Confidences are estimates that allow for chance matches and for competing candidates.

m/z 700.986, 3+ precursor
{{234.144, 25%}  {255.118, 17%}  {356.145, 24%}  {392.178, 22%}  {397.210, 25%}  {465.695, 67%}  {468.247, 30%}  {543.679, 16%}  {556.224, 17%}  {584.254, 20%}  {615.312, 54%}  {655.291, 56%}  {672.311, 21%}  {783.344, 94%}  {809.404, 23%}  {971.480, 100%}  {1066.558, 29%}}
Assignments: 234.144 y2; 356.145 int(PEE); 397.210 y3; 468.247 y4; 556.224 int(PEEEA); 584.254 b5; 615.312 y5; 655.291 b6; 783.344 b7; 971.480 y9
Best hit: VPEEEAQM(+15.99)AEGGELFAYSK (probable)
Modifications: oxidation on M8 | Elemental formula: C91H137N21O34S | Calculated mass: 2099.9358 Da | Explained intensity: 70% | Bond coverage: 8 of 18 | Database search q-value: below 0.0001 | Protein match: tRNA (guanine-N(7)-)-methyltransferase non-catalytic subunit (CHLRE_08g374800v5, A0A2K3DHL4) | Species: Chlamydomonas reinhardtii | Observed mass: 2099.936 Da

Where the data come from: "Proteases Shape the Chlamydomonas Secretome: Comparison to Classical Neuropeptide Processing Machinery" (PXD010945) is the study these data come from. The specimen is from Chlamydomonas reinhardtii. Recorded for this sample: material: soluble secretome of mating gametes; extract: SDS-PAGE gel slice, tryptic digest. Digested with trypsin. Measurements were performed with Orbitrap Fusion as the instrument.